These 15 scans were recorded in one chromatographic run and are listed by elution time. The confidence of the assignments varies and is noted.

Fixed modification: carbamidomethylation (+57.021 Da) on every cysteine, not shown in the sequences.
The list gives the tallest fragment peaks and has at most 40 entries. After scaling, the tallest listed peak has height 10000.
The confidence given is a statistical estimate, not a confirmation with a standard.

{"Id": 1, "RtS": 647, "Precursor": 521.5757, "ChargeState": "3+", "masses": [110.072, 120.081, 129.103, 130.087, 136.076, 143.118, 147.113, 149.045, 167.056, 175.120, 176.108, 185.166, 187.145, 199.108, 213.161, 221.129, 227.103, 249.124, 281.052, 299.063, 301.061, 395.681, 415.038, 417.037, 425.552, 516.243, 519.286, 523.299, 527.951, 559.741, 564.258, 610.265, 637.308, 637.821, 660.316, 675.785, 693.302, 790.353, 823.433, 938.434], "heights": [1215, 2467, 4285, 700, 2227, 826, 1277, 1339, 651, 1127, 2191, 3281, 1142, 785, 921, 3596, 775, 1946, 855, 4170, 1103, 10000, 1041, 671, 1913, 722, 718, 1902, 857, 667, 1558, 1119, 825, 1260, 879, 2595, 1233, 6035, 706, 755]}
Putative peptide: VIMTSSDHDTATER
Conf.: 0.90
Marked peaks: H immonium 110.072, y1 175.120, a2 185.166, b2 213.161, y10²⁺ 559.741, y11²⁺ 610.265, y12²⁺ 675.785

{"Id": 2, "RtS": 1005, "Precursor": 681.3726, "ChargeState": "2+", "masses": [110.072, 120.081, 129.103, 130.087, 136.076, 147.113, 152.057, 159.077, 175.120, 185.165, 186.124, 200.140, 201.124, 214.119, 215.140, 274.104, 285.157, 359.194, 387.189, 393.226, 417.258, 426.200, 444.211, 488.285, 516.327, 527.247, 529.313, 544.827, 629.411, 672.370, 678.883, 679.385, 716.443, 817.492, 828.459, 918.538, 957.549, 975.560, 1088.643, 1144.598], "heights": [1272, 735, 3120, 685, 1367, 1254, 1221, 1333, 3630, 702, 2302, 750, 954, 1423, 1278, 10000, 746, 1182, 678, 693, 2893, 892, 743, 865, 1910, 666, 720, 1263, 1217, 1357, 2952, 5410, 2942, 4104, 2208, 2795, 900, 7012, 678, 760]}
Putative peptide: TGDLGTTSLVGGKR
Conf.: 0.99
Marked peaks: b2 159.077, y1 175.120, internal GK 186.124, internal SL 201.124, internal VGG 214.119, b3 274.104, a4 359.194, b4 387.189, y4 417.258, b5-H2O 426.200, b5 444.211, y10²⁺ 488.285, y5 516.327, b6-H2O 527.247, y11²⁺ 544.827, y6 629.411, p-H2O²⁺ 672.370, y7 716.443, y8 817.492, y9 918.538, y10-H2O 957.549, y10 975.560, y11 1088.643

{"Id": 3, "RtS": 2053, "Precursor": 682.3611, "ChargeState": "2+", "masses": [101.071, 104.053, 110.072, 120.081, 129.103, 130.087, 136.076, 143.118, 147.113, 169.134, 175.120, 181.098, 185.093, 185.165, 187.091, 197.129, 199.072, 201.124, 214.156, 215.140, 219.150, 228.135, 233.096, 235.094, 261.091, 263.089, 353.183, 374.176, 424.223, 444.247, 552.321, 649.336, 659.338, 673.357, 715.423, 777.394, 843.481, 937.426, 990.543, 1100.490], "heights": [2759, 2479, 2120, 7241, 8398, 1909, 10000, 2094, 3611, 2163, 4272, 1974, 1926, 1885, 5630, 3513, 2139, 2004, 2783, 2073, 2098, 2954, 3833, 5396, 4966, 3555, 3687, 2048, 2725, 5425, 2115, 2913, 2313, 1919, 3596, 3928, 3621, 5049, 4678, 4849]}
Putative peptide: EMLFQNALNRK
Conf.: 0.99
Marked peaks: Q immonium 101.071, M immonium 104.053, F immonium 120.081, y1-H2O 129.103, y1-NH3 130.087, y1 147.113, a2 233.096, b2 261.091, b3 374.176, y9²⁺ 552.321, p-H2O²⁺ 673.357, y6 715.423, y7 843.481, y8 990.543

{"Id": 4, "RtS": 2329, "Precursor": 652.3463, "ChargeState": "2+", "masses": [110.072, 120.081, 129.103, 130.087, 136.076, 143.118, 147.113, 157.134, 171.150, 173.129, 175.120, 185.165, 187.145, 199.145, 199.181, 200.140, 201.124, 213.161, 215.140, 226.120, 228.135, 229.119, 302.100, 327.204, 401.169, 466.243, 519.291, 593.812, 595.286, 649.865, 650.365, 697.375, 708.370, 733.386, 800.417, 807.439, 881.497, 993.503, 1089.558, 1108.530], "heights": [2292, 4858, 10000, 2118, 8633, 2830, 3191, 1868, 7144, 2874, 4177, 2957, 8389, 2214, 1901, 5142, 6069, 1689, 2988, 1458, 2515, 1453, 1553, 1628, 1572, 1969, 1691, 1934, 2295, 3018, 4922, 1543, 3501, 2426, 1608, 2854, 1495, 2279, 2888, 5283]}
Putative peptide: TIADAVVDSGISR
Conf.: 0.90
Marked peaks: y1 175.120, a2 187.145, b2 215.140, y5 519.291, y7 733.386, y11 1089.558

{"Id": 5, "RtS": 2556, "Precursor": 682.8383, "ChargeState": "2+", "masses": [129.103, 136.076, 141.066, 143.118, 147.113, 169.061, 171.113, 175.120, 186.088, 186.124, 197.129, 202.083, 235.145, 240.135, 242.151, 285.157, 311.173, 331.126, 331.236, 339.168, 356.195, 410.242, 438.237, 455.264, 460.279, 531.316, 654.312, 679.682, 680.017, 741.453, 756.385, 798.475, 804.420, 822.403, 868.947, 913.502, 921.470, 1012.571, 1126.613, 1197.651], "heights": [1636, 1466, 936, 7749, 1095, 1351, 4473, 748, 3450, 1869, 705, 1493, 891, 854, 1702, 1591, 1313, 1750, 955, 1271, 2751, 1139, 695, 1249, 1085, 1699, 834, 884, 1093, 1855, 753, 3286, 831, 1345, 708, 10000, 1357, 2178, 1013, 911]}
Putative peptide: SNELVEFENGVK
Conf.: 0.90
Marked peaks: y1-H2O 129.103, y1 147.113, b2 202.083, b3 331.126, b6-H2O 654.312, y7 822.403, y8 921.470

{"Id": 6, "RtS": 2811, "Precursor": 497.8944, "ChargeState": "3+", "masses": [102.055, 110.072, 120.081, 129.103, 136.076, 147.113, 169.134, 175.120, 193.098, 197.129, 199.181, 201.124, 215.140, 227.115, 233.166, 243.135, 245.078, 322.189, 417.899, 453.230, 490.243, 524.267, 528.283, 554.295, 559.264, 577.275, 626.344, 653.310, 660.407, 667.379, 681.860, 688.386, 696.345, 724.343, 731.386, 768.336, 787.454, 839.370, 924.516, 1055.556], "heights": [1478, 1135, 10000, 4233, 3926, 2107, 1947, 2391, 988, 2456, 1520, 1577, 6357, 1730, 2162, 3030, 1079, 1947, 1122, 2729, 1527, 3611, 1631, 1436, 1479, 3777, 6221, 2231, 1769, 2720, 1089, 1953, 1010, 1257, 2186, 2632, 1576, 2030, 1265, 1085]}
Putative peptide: RFGESFDEAMFR
Conf.: 0.99
Marked peaks: E immonium 102.055, F immonium 120.081, y1 175.120, y2 322.189, y3 453.230, b4 490.243, y4 524.267, b5-H2O 559.264, b5 577.275, y5 653.310, a6 696.345, b6 724.343, y6 768.336, b7 839.370

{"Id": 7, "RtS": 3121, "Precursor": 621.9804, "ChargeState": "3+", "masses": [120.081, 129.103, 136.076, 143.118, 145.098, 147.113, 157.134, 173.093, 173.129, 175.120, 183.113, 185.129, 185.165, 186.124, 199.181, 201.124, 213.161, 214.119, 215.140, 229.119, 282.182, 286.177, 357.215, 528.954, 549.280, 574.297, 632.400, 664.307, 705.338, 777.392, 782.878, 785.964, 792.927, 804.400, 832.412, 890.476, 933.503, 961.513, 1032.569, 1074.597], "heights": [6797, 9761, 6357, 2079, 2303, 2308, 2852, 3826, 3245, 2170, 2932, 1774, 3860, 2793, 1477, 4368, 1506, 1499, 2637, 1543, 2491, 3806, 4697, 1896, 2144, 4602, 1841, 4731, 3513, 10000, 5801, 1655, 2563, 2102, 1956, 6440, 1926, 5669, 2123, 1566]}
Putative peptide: VTVPDKFTGDVMGDLNR
Conf.: 0.90
Marked peaks: F immonium 120.081, a2 173.129, y1 175.120, b2-H2O 183.113, b2 201.124, b3-H2O 282.182, y5 574.297, y6 705.338, y14²⁺ 782.878, y7 804.400, y15²⁺ 832.412

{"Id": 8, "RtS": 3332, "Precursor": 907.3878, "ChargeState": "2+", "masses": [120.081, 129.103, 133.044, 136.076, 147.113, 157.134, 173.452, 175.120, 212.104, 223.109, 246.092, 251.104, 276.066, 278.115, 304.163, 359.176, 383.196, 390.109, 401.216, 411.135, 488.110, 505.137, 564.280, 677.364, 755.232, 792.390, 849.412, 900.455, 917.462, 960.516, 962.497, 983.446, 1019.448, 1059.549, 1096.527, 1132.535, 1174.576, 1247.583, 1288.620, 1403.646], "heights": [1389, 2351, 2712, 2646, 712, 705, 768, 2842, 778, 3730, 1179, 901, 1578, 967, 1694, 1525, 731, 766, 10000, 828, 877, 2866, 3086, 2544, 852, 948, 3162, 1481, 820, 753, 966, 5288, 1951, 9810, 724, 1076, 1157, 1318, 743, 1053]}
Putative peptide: SYCDNDPLGDLYPER
Conf.: 0.99
Marked peaks: C(cam) immonium 133.044, Y immonium 136.076, y1 175.120, a2 223.109, b2 251.104, internal CD 276.066, y2 304.163, internal DPLG 383.196, internal CDN 390.109, y3 401.216, b3 411.135, internal CDND 505.137, y4 564.280, y5 677.364, b6 755.232, y6 792.390, y7 849.412, y8 962.497, y9 1059.549, y10 1174.576, y11 1288.620, y12 1403.646

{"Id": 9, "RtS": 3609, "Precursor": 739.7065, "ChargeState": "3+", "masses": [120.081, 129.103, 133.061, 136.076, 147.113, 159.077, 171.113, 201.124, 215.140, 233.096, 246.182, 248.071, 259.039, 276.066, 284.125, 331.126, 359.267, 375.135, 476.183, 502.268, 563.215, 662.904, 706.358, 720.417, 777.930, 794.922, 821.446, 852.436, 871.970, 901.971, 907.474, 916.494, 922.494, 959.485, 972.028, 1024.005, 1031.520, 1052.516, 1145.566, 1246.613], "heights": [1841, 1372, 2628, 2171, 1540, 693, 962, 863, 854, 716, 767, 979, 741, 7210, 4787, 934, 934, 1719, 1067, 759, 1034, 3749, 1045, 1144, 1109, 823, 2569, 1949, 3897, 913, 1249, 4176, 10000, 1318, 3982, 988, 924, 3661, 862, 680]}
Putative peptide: IGEDVDQSPERDQIIDFIK
Conf.: 0.90
Marked peaks: F immonium 120.081, y1-H2O 129.103, y1 147.113, b2 171.113, y13²⁺ 794.922, y14²⁺ 852.436, y15²⁺ 901.971, y16²⁺ 959.485, y17²⁺ 1024.005, y18²⁺ 1052.516

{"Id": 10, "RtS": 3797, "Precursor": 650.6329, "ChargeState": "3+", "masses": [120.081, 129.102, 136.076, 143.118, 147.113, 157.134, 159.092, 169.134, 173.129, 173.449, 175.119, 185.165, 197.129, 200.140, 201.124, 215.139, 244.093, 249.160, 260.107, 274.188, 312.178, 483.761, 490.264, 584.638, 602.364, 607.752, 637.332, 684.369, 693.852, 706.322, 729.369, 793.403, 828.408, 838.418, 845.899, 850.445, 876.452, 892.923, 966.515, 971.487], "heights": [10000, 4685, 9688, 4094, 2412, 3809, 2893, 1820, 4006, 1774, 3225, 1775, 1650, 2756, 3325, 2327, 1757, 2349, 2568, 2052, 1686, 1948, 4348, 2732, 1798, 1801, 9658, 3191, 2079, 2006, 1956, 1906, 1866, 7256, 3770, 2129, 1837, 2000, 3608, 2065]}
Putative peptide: MQNLTHDMENVFSEVR
Conf.: 0.90
Marked peaks: F immonium 120.081, y1 175.119, b2 260.107, y2 274.188, y4 490.264, b10²⁺ 607.752, y5 637.332, y14²⁺ 845.899, y7 850.445

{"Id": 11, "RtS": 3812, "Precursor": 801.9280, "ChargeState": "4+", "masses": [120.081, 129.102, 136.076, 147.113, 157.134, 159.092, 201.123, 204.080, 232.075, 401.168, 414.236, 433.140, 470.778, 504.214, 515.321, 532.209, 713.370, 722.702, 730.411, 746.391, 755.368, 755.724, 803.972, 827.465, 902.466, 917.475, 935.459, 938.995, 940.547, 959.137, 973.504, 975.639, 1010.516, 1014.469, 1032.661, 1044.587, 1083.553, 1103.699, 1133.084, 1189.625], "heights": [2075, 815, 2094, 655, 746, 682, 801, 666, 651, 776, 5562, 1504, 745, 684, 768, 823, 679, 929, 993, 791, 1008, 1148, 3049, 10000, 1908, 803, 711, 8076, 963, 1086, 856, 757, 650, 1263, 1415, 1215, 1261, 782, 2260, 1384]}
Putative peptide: ALEHEIDRLDSETPKVNAFVLPGGTPLSAK
Conf.: 0.90
Marked peaks: F immonium 120.081, y1-H2O 129.102, y1 147.113, a2 157.134, y2-NH3 201.123, y9²⁺ 414.236, y10²⁺ 470.778, y5 515.321, b19³⁺ 722.702, y8 730.411, b13²⁺ 755.368, b20³⁺ 755.724, y9 827.465, b16²⁺ 917.475, y10 940.547, b19²⁺ 1083.553, b20²⁺ 1133.084, b21²⁺ 1189.625

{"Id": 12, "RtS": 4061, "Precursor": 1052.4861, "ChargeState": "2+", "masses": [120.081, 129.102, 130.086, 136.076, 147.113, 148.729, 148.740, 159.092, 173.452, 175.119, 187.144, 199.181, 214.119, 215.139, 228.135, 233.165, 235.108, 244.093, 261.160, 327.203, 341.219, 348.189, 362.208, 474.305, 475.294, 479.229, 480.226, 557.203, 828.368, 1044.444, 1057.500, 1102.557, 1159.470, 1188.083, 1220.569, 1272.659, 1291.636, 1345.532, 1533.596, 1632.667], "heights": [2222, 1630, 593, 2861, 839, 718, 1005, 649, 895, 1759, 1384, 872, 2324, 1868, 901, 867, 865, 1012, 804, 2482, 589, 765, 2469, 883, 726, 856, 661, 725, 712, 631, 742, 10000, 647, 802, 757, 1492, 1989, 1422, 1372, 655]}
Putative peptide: EAMNEEQGIPGEVMDSVIR
Conf.: 0.60
Marked peaks: y1 175.119, y4 474.305, b5-H2O 557.203, y10 1102.557, y12 1272.659

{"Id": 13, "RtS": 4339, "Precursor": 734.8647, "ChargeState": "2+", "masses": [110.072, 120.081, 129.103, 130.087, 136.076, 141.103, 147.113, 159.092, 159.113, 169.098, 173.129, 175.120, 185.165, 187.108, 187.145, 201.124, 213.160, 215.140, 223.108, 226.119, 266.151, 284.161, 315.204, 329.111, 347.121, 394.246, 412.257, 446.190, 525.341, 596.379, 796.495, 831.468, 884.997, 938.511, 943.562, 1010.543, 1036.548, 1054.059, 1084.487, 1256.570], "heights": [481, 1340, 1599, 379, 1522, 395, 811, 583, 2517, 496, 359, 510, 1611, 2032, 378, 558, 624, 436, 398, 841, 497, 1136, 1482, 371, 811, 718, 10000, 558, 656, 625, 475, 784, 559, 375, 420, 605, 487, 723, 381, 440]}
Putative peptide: VITATQMLDSMMK
Conf.: 0.90
Marked peaks: y1-H2O 129.103, y1-NH3 130.087, y1 147.113, a2 185.165, b2 213.160, y9 1084.487, y11 1256.570

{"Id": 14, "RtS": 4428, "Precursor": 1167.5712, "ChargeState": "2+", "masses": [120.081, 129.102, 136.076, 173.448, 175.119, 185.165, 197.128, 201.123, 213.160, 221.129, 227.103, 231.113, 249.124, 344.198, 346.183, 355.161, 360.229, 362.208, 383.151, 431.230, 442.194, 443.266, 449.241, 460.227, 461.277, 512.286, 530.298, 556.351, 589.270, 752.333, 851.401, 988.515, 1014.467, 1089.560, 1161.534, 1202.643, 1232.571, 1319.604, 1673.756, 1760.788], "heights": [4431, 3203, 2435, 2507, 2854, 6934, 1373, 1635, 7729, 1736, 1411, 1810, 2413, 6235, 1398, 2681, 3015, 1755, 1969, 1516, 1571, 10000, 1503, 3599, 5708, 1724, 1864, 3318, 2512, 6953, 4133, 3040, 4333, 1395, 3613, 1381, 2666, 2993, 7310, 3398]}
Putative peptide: VIFTISPEQSAFYVYENGNR
Conf.: 0.99
Marked peaks: F immonium 120.081, Y immonium 136.076, y1 175.119, a2 185.165, internal IS 201.123, b2 213.160, internal FT-CO 221.129, internal PE 227.103, internal FT-H2O 231.113, internal FT 249.124, internal IFT-H2O 344.198, y3 346.183, internal PEQ 355.161, b3 360.229, internal IFT 362.208, internal SPEQ 442.194, b4-H2O 443.266, internal FTIS 449.241, y4 460.227, b4 461.277, b5-H2O 556.351, y5 589.270, y6 752.333, y7 851.401, y8 1014.467, y9 1161.534, y10 1232.571, y11 1319.604, y14 1673.756, y15 1760.788

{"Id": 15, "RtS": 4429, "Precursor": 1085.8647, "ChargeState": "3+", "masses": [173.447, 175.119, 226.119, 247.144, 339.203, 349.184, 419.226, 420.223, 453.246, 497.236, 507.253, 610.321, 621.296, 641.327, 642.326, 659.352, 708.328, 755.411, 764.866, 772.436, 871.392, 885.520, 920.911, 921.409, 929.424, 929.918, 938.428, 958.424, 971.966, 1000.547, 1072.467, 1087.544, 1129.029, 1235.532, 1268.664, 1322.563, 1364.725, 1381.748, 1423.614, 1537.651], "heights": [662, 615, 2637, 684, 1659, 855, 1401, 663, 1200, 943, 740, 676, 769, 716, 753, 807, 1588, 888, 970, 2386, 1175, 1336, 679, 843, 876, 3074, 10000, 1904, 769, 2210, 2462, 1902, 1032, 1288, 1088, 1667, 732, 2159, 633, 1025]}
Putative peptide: TETAAKEEAQAQAQAVENAANTVYYAIGTNK
Conf.: 0.60
Marked peaks: y4 419.226, b12-NH3²⁺ 621.296, b15²⁺ 764.866

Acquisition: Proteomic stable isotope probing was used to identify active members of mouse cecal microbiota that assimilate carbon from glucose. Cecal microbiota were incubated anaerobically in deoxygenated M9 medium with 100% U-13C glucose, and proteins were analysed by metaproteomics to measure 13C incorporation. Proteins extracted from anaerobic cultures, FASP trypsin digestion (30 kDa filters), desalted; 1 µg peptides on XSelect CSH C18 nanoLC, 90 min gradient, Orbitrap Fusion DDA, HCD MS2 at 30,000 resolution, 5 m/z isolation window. Sample details: organism: mouse cecal microbiota; treatment: 100% U-13C glucose labelling; medium: deoxygenated M9 medium with 0.3 g/L sodium thioglycolate; setting: anaerobic incubation. Digestion was done with trypsin. Which instrument and fragmentation? Orbitrap Fusion Lumos and HCD.